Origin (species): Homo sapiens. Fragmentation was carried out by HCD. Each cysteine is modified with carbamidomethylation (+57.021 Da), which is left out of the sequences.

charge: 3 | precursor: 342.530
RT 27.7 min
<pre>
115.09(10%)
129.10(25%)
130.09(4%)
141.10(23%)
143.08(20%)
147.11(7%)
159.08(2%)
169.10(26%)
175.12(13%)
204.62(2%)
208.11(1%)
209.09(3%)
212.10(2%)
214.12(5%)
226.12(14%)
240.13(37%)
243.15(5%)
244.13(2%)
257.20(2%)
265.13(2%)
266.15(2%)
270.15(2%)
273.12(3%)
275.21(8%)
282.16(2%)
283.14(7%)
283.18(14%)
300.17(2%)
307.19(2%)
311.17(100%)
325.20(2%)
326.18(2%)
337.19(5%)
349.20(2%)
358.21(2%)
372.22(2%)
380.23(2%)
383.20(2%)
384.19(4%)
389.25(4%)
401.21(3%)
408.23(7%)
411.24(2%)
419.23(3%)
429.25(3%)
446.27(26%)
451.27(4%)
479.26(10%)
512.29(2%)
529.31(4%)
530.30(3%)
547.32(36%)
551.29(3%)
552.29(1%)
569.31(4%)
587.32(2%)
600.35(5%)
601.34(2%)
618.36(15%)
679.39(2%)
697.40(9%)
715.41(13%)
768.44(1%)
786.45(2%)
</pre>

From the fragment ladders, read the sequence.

With m/z 342.530 and charge 3+, the precursor has a neutral mass of 1024.568 Da.

y ladder, starting at 19.018 for water plus a proton, read from the C-terminus:
y1 147.11: +128.09 = K
y2 275.21: +128.10 = K
y3 389.25: +114.04 = N
y4 446.27: +57.02 = G
y5 547.32: +101.05 = T
y6 618.36: +71.04 = A
y7 715.41: +97.05 = P
y8 786.45: +71.04 = A
Remaining mass between the last y ion and MH+: 239.13 = residues left unassigned

b series (read from the N-terminus; start 1.007, a proton):
b2 169.10: +168.09 = a mass that would fit A + P
b3 240.13: +71.03 = A
b4 311.17: +71.04 = A
b5 408.23: +97.06 = P
b6 479.26: +71.03 = A

Putting the steps together: (168.09 Da)AAPATGNKK. This is not a full sequence.

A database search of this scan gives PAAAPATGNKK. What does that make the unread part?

The gap of 168.09 is PA, calculated 168.090.
The whole peptide comes to 1024.567 Da, against 1024.568 measured.

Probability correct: 99%
Assigned peaks: y(1)+ = 147.11, y(2)+ = 275.21, y(3)+ = 389.25, y(4)+ = 446.27, y(5)+ = 547.32, y(6)+ = 618.36, y(7)+ = 715.41, y(7)++ = 358.21, y(8)+ = 786.45, y(9)++ = 429.25, b(2)+ = 169.10, b(3)+ = 240.13, b(4)+ = 311.17, b(5)+ = 408.23, b(6)+ = 479.26, y(1)-H2O+ = 129.10, y(1)-NH3+ = 130.09, y(2)-H2O+ = 257.20, y(3)-NH3+ = 372.22, y(5)-H2O+ = 529.31, y(5)-NH3+ = 530.30, y(6)-H2O+ = 600.35, y(7)-H2O+ = 697.40, y(7)-H2O++ = 349.20, y(8)-H2O+ = 768.44, a(2)+ = 141.10, a(4)+ = 283.18, a(5)+ = 380.23, a(6)+ = 451.27, internal-AA-CO = 115.09, internal-AA = 143.08, internal-TG = 159.08, internal-AAA = 214.12, internal-NK = 243.15, internal-PAT = 270.15, internal-TGN = 273.12, internal-GNK = 300.17, internal-TGNK = 401.21, internal-PATGNK = 569.31